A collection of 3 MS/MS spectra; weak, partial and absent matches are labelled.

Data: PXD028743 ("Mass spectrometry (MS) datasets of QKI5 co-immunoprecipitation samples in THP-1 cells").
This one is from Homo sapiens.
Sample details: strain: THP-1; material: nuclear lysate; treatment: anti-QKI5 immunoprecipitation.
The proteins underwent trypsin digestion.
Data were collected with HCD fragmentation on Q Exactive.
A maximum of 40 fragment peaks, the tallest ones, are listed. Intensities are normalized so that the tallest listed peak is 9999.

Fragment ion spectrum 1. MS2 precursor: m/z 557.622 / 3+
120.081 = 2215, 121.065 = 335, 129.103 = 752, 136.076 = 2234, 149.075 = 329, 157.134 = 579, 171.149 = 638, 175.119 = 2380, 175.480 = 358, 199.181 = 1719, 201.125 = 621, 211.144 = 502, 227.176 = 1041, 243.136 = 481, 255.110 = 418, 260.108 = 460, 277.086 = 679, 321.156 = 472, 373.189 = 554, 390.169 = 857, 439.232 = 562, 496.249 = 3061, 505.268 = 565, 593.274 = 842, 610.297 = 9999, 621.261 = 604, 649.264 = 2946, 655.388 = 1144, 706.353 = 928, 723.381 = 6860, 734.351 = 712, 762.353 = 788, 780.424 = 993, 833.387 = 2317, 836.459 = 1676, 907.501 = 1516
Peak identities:
Imm-Y 136.076
y(1) 175.119
internal IL-CO 199.181
internal IL 227.176
internal EL 243.136
b(2) 260.108
internal M[Oxidation]E 277.086
y(2)-NH3 321.156
b(3) 373.189
internal LM[Oxidation]E 390.169
y(3) 439.232
y(4) 496.249
y(5)-NH3 593.274
y(5) 610.297
b(5) 649.264
y(6)-NH3 706.353
y(6) 723.381
b(6) 762.353
b(7) 833.387
y(7) 836.459
y(8) 907.501
Best hit: MQLM[Oxidation]ELAILNGTYR at M+2 (near certain, 98%)
Protein match: KH domain-containing RNA-binding protein QKI (QKI, Q96PU8)
Position in protein: 192-205
Measured neutral mass: 1669.844 Da (M+2 peak)
Stretches of unproven order: M1-Q2, M4-E5, T12-Y13

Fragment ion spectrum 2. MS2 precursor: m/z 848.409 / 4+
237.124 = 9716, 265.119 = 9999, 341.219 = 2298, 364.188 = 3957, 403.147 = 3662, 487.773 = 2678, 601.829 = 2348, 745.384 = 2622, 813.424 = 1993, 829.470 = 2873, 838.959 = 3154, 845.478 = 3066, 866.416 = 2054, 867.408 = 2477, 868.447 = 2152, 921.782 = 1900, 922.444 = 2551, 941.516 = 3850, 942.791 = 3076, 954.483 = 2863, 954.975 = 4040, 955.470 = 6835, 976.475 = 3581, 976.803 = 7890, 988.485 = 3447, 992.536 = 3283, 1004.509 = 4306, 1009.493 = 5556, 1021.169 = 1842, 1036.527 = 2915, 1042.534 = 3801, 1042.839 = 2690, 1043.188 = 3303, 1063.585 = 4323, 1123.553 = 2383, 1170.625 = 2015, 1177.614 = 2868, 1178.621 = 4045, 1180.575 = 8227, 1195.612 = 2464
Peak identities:
a(2) 237.124
b(2) 265.119
b(3) 364.188
y(9) 2+ 487.773
y(11) 2+ 601.829
y(14) 2+ 745.384
y(16) 2+ 868.447
y(18) 2+ 954.483
y(28) 3+ 976.803
y(30) 3+ 1042.839
Best hit: TYVVTGN[Deamidated]M[Oxidation]GSNDKVGDFVATDLDTGRPSTTVR (long shot, 15%); alternatively TYVVTGNM[Oxidation]GSN[Deamidated]DKVGDFVATDLDTGRPSTTVR (long shot, 15%); alternatively TYVVTGNM[Oxidation]GSNDKVGDFVATDLDTGRPSTTVR at M+1 (long shot, 10%); alternatively something else (toss-up, 60%)
Measured neutral mass: 3389.607 Da

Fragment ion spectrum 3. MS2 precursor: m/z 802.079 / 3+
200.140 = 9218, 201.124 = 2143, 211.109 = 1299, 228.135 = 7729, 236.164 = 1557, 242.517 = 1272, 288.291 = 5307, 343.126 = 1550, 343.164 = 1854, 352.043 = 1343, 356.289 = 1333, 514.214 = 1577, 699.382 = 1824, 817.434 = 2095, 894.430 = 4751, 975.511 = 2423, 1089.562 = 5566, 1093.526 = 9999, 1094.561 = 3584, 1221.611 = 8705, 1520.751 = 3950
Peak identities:
a(2) 200.140
internal SI 201.124
b(2)-NH3 211.109
b(2) 228.135
b(3) 343.164
y(14) 2+ 817.434
y(7) 894.430
y(9) 1093.526
y(10) 1221.611
y(13) 1520.751
Best hit: NLDLDSIIAEVKAQYEEIANR (very likely, 85%); alternatively something else (long shot, 15%)
Measured neutral mass: 2403.215 Da
Stretches of unproven order: N1-L2, L4-I7, A9-V11, A13-Q14, Y15-R21